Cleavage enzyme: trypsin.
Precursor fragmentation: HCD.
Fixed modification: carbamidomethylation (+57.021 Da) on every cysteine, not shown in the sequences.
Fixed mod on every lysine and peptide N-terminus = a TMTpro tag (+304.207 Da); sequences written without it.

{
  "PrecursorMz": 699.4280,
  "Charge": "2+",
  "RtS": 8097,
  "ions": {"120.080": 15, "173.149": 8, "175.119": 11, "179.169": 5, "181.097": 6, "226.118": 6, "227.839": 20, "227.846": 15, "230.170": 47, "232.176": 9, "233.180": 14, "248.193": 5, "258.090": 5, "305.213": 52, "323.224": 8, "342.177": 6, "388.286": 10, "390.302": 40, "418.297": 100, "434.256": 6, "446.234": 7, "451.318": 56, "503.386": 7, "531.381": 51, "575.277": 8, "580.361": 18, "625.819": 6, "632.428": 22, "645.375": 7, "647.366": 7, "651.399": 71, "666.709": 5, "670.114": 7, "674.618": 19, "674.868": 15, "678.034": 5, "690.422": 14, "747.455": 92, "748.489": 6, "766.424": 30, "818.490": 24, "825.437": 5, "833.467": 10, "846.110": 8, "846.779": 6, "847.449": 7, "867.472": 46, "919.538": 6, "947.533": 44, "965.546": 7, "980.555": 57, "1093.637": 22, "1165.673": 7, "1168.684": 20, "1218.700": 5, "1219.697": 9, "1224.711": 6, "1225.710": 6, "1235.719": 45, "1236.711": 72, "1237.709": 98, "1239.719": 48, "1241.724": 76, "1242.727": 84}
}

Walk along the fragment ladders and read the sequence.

The neutral mass calculated from the precursor m/z 699.4280 and charge 2+ is 1396.841 Da.

Starting from water plus a proton (19.018), the y series reads from the C-terminus:
y1 451.318: +432.300 = K(+304.21)
y2 580.361: +129.043 = E
y3 651.399: +71.038 = A
y4 766.424: +115.025 = D
y5 867.472: +101.048 = T
y6 980.555: +113.083 = L/I
What remains between the final y ion and the whole peptide (MH+)? 417.29 = L/I with the terminal +304.21

Here is the b series, read from the N-terminus and starting from a proton (1.007):
b1 418.297: +417.290 = L/I with the terminal +304.21
b2 531.381: +113.084 = L/I
b3 632.428: +101.047 = T
b4 747.455: +115.027 = D
b5 818.490: +71.035 = A
b6 947.533: +129.043 = E
Delta mass, final b ion to full peptide (MH+ minus water): 432.31 = K(+304.21)

The matched peptide reads LLTDAEK and has a calculated mass of 1396.842 Da. Note that the steps do not separate L from I.

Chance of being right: 99%
Ion assignments:
305.213,whole tag
390.302,a1
418.297,b1
451.318,y1
503.386,a2
531.381,b2
580.361,y2
632.428,b3
651.399,y3
690.422,precursor-H2O++
747.455,b4
766.424,y4
818.490,b5
867.472,y5
919.538,a6
947.533,b6
980.555,y6